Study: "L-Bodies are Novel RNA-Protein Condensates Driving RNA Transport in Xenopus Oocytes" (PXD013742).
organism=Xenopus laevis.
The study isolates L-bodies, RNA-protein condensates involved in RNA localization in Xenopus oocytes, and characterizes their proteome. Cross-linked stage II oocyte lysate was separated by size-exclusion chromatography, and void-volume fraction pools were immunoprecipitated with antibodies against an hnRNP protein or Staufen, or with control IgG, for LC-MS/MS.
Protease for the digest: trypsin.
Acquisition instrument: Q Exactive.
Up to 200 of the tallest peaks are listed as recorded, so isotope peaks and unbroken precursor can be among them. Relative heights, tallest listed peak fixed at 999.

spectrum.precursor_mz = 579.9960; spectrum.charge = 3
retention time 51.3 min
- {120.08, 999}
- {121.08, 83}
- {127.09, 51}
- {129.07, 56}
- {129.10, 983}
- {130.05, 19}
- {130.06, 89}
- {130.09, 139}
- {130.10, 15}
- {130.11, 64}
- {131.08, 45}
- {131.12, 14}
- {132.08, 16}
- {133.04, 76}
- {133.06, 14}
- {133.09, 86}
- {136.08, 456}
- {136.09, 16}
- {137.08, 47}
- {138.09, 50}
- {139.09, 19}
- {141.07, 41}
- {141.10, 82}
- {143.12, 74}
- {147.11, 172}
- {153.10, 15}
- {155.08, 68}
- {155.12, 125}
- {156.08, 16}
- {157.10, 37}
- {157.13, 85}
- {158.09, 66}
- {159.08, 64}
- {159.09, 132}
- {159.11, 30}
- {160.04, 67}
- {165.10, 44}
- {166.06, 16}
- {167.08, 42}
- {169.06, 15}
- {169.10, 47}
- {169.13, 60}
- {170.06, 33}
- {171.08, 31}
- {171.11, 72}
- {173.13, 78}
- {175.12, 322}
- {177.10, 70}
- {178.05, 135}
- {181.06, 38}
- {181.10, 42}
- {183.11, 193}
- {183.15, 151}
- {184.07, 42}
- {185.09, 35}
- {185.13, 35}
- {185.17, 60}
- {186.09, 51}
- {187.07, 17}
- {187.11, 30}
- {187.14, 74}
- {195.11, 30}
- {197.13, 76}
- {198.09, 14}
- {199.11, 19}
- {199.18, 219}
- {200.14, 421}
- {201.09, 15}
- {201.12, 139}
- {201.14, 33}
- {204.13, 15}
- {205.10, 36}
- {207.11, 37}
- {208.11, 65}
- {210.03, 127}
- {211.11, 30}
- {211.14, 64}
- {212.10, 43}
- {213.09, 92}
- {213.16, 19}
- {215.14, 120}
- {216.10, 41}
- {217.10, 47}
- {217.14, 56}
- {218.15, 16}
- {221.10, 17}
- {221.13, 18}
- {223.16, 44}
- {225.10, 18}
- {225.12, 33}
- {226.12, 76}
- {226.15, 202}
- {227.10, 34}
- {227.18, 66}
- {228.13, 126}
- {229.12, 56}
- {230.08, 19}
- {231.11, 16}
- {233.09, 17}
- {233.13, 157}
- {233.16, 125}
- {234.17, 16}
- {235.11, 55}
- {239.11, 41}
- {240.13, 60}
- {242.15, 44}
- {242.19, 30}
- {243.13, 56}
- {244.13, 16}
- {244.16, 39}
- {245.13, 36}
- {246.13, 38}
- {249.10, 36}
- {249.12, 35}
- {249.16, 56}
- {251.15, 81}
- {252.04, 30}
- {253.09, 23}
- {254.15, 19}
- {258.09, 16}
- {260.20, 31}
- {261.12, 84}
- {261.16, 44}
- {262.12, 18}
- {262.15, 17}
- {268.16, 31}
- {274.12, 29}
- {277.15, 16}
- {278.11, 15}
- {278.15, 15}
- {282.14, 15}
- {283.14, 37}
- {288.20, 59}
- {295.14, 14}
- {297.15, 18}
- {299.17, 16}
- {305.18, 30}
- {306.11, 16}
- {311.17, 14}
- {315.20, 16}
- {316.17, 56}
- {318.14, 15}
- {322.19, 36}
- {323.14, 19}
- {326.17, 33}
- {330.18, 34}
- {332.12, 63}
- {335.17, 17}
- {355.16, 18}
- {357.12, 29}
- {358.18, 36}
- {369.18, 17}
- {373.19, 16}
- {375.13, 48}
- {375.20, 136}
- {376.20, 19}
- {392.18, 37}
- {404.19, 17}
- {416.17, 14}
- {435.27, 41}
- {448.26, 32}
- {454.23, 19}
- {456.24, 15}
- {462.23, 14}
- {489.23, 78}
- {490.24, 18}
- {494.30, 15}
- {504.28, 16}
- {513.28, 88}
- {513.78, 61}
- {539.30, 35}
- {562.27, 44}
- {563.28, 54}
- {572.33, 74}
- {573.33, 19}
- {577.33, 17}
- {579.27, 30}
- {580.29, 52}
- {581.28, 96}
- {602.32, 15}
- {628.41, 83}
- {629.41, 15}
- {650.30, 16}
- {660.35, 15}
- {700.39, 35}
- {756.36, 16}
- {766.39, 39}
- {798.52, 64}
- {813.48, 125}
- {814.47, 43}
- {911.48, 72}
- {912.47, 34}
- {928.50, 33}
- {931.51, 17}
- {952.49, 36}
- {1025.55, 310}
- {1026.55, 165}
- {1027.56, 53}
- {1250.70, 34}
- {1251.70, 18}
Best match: NLFIPKPDIQHLFR
Certainty: very high
Monoisotopic mass: 1736.9726 Da
Bond coverage: 12 of 13
Measured neutral mass: 1736.966 Da
Order taken from the database: N1-L2
Fragment matches:
120.08	imm F
200.14	a2
175.12	y1
1025.55	y8
1026.55	y8 isotope
375.20	b3
228.13	b2
813.48	y6
513.28	y8(2+)
121.08	imm F isotope
572.33	y4
911.48	y7-NH3
158.09	y1-NH3
513.78	y8(2+) isotope
1027.56	y8 2nd isotope
435.27	y3
322.19	y2
358.18	b3-NH3
700.39	y5
1250.70	y10
201.14	a2 isotope
928.50	y7
326.17	int PDI
211.11	b2-NH3
454.23	int PDIQ
573.33	y4 isotope
1251.70	y10 isotope
577.33	y9(2+)
504.28	y8-H2O(2+)
456.24	y7-NH3(2+)
278.15	y4-NH3(2+)